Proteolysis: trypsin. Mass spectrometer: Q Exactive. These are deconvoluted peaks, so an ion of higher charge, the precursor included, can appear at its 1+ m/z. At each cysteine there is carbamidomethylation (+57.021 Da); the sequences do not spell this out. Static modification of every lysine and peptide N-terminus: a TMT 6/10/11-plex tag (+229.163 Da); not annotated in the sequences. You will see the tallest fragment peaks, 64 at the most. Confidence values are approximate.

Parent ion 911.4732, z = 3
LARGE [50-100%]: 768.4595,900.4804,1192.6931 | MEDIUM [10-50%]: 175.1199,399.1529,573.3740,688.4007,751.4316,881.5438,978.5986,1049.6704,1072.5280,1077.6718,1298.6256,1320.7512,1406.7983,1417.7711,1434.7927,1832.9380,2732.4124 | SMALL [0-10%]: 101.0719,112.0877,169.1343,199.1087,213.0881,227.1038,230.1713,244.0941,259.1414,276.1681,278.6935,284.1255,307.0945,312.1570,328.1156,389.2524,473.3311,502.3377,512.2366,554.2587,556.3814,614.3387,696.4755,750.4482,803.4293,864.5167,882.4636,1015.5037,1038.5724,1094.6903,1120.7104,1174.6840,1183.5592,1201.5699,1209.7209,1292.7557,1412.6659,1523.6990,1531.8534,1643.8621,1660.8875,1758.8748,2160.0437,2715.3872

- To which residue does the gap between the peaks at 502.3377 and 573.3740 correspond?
  Difference 71.0363, in line with alanine (A) (residue mass 71.0371).

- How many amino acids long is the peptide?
  Residues: 23.

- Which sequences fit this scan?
  GIRPDIPVDQNPEGDPDDALITR
Conf.: very high
Lower-ranked matches: none

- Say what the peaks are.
  175.1199 -> y1, 276.1681 -> y2, 389.2524 -> y3, 502.3377 -> y4, 573.3740 -> y5, 688.4007 -> y6, 803.4293 -> y7, 900.4804 -> y8, 1015.5037 -> y9, 1072.5280 -> y10, 1201.5699 -> y11, 1298.6256 -> y12, 1412.6659 -> y13, 556.3814 -> b3, 278.6935 -> b3^2, 768.4595 -> b5, 881.5438 -> b6, 978.5986 -> b7, 1077.6718 -> b8, 1192.6931 -> b9, 1320.7512 -> b10, 1434.7927 -> b11, 1531.8534 -> b12, 1660.8875 -> b13, 1832.9380 -> b15, 2160.0437 -> b18, 259.1414 -> y2-NH3, 882.4636 -> y8-H2O, 1183.5592 -> y11-H2O, 1523.6990 -> y14-NH3, 750.4482 -> b5-H2O, 751.4316 -> b5-NH3, 864.5167 -> b6-NH3, 1174.6840 -> b9-H2O, 1417.7711 -> b11-NH3, 1643.8621 -> b13-NH3, 1049.6704 -> a8, 1292.7557 -> a10, 1406.7983 -> a11, 2732.4124 -> prec, 199.1087 -> int. PE-CO, 213.0881 -> int. PD, 227.1038 -> int. PE, 244.0941 -> int. DQ, 284.1255 -> int. PEG, 312.1570 -> int. PVD, 328.1156 -> int. DPD, 399.1529 -> int. PEGD, 512.2366 -> int. PDDAL, 554.2587 -> int. PVDQN, 101.0719 -> Q immonium, 112.0877 -> R-NH3 immonium, 230.1713 -> cleaved tag

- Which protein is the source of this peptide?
  C-terminal processing peptidase-3, periplasmic (ctp, Q0KET9), residues 373 to 395.

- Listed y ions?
  y1, y2, y3, y4, y5, y6, y7, y8, y9, y10, y11, y12 and y13.